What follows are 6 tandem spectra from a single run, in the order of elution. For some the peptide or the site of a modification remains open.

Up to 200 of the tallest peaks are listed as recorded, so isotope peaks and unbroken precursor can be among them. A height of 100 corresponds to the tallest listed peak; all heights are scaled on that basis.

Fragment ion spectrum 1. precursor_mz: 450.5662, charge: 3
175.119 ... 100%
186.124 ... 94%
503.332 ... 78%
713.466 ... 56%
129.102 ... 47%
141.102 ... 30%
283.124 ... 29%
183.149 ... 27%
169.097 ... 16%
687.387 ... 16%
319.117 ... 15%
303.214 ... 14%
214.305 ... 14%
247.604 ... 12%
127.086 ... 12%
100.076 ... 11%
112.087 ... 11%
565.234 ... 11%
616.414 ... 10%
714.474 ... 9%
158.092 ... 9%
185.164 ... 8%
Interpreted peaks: nothing assigned
Putative peptide: unassigned

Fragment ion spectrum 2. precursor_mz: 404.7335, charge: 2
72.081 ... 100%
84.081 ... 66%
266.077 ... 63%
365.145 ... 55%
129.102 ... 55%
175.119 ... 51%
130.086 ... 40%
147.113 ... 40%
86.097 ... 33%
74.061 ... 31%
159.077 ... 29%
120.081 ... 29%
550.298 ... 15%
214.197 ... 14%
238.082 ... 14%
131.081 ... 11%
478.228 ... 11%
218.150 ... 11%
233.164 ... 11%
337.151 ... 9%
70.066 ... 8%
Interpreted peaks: nothing assigned
Putative peptide: unknown

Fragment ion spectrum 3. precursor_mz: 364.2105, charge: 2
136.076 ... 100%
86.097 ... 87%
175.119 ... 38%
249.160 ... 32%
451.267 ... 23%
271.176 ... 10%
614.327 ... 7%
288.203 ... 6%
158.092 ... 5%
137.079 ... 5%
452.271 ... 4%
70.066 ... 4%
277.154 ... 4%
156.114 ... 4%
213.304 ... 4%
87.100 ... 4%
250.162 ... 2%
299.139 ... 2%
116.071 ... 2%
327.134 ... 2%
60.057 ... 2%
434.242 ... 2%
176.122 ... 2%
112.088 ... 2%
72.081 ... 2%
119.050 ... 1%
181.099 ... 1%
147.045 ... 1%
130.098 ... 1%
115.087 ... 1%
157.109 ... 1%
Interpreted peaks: nothing assigned
Putative peptide: none found

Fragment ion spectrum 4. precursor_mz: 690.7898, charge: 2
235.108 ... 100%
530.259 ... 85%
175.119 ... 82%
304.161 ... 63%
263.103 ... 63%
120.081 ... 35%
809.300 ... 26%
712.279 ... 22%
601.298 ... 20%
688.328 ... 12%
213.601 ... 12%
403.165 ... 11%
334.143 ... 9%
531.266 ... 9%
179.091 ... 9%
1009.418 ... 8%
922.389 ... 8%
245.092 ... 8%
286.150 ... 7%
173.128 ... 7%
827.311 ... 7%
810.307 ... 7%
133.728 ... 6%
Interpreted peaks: nothing assigned
Putative peptide: not identified

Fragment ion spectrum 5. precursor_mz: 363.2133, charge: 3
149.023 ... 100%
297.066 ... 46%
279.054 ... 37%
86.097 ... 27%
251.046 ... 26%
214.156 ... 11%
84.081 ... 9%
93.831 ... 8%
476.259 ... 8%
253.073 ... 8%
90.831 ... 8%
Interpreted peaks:
- 476.259: y4
- 84.081: imm K-NH3
- 86.097: imm L/I
Putative peptide: AKELGLPGFR - 60% or another sequence or form - 40%

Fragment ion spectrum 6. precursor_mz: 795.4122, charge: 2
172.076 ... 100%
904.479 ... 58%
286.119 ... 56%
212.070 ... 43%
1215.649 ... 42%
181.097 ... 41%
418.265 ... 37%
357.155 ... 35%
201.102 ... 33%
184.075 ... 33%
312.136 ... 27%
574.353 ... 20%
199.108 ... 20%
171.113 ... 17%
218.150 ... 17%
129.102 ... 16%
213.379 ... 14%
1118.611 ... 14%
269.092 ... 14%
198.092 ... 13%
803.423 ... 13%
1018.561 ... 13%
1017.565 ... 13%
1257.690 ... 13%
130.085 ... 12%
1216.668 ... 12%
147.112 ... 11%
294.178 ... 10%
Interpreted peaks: nothing assigned
Putative peptide: unidentified

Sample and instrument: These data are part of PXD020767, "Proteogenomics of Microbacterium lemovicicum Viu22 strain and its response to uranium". The sample comes from Microbacterium sp. LEw-1055. Sample conditions: strain: Viu22. Cleavage enzyme: trypsin. Which instrument? Q Exactive HF.